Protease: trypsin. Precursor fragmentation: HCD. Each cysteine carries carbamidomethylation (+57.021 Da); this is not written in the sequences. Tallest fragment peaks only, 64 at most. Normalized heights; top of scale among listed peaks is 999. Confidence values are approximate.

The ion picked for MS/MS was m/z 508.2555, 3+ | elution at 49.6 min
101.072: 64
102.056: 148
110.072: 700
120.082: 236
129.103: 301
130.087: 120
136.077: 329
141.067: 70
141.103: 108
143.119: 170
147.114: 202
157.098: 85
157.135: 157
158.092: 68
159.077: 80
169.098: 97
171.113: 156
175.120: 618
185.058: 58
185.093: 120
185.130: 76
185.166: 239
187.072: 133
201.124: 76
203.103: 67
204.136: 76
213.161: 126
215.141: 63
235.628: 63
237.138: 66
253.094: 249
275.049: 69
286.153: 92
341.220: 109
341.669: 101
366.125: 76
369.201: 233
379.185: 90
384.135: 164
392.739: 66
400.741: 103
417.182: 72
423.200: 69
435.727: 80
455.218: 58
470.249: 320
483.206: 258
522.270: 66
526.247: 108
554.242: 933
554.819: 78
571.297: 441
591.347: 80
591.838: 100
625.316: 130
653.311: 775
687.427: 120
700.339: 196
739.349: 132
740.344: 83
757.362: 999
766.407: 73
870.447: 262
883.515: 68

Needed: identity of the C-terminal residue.
R, arginine.

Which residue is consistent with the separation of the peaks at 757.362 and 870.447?
The peaks are 113.085 apart, matching leucine or isoleucine (L/I) with residue mass 113.084.

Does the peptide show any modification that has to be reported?
No.

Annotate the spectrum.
{"y1 +R": 175.120, "y3 +GH": 369.201, "y4 +T": 470.249, "y4++": 235.628, "y5 +T": 571.297, "y5++": 286.153, "y6 +E": 700.339, "y7 +G": 757.362, "y7++": 379.185, "y8 +L": 870.447, "y8++": 435.727, "b2 +HD": 253.094, "b3 +M": 384.135, "b4 +V": 483.206, "b5 +A": 554.242, "b6 +V": 653.311, "y1-NH3": 158.092, "y6-H2O++": 341.669, "y7-H2O": 739.349, "b3-H2O": 366.125, "a5": 526.247, "a6": 625.316, "internal-TG-H2O": 141.067, "internal-VA-CO": 143.119, "internal-TG": 159.077, "internal-VA": 171.113, "internal-TT-H2O": 185.093, "internal-VL-CO": 185.166, "internal-GE": 187.072, "internal-TT": 203.103, "internal-VL": 213.161, "internal-AVLG": 341.220, "internal-DMVA": 417.182, "immonium E": 102.056, "immonium H": 110.072}

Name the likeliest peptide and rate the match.
HDMVAVLGETTGHR, probability 99%

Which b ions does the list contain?
b2, b3, b4, b5 and b6.